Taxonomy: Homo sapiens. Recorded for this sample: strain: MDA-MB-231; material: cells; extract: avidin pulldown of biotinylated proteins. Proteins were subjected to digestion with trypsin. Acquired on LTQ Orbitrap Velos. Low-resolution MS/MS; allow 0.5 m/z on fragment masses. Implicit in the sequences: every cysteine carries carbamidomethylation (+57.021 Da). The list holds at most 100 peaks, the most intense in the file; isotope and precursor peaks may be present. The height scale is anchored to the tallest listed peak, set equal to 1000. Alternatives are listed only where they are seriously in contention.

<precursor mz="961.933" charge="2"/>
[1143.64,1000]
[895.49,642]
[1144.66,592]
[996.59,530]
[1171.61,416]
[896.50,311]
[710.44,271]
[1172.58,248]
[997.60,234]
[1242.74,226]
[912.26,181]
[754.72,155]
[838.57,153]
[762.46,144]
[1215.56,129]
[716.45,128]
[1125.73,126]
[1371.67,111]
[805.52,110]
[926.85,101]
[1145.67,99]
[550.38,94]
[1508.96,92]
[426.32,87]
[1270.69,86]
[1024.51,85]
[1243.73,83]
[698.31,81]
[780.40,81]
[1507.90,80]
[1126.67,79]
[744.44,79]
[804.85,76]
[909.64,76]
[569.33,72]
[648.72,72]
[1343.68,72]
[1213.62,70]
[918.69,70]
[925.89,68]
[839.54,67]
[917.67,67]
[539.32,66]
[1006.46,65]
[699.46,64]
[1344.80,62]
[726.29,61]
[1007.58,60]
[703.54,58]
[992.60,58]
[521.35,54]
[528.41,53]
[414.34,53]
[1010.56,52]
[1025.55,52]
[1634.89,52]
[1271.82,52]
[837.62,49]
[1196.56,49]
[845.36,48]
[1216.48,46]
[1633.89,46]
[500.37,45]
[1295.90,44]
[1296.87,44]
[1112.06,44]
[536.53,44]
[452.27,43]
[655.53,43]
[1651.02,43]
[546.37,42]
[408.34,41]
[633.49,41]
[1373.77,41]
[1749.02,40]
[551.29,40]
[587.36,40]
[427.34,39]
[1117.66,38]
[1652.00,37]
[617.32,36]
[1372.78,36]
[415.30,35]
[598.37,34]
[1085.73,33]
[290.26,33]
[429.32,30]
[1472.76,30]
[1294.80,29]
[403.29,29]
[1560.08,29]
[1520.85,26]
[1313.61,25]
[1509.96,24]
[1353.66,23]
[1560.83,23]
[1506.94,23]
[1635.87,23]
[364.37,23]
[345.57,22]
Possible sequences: {"FSESTT[Formyl]VFTGQCFIDR": 0.55, "FSEST[Formyl]TVFTGQCFIDR": 0.20, "[Formyl]-FSESTTVFTGQCFIDR": 0.05, "FSES[Formyl]TTVFTGQCFIDR": 0.05}
Too few site-determining ions to place the modification firmly.
Source protein: Avidin (AVD, P02701) | Protein positions: 96-111 | Neutral mass: 1921.851 Da
Fragment assignments for the leading candidate: 1143.64 [y9] | 895.49 [y7] | 1144.66 [y9 13C] | 996.59 [y8] | 896.50 [y7 13C] | 710.44 [y5] | 997.60 [y8 13C] | 1242.74 [y10] | 838.57 [y6] | 762.46 [b7-18] | 1371.67 [y11] | 550.38 [y4] | 1243.73 [y10 13C] | 780.40 [b7] | 1213.62 [b11] | 839.54 [y6 13C] | 1010.56 [b9-18] | 1634.89 [b14 13C] | 1196.56 [b11-17] | 1633.89 [b14] | 1373.77 [b12] | 551.29 [y4 13C] | 1372.78 [y11 13C] | 290.26 [y2] | 1472.76 [y12] | 403.29 [y3] | 1520.85 [b13] | 1353.66 [y11-18] | 364.37 [b3]